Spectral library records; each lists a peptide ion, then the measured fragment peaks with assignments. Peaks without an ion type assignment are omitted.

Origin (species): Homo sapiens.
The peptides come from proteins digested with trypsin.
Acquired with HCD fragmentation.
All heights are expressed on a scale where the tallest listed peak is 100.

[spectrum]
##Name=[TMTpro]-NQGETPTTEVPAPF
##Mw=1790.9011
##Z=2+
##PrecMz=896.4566
  120.08 <2> "Imm-F"
  141.10 <6> "int(PA-CO)"
  166.09 <1> "y1"
  169.10 <7> "int(PA)"
  181.10 <2> "int(TP-H2O)"
  197.13 <2> "int(VP)"
  199.11 <2> "int(TP)"
  213.09 <1> "int(ET-H2O)"
  231.10 <2> "int(ET)"
  263.14 <100> "y2"
  282.14 <4> "int(TPT-H2O)"
  300.15 <1> "int(TPT)"
  305.22 <3> "whole tag"
  330.17 <1> "int(TEV)"
  334.18 <3> "y3"
  419.26 <6> "b1"
  429.20 <3> "int(ETPT)"
  431.23 <4> "y4"
  519.32 <1> "a2"
  547.32 <7> "b2"
  604.34 <3> "b3"
  705.38 <3> "a4"
  733.38 <18> "b4"
  806.43 <3> "a5"
  807.44 <3> "a5 isotope"
  816.41 <4> "b5-H2O"
  834.43 <29> "b5"
  1032.53 <2> "b7"
  1115.56 <1> "b8-H2O"
  1133.57 <2> "b8"
  1234.62 <1> "a9"
  1244.61 <1> "b9-H2O"
  1245.60 <5> "y12"
  1262.62 <5> "b9"
  1361.68 <2> "b10"
ID confidence: 0.99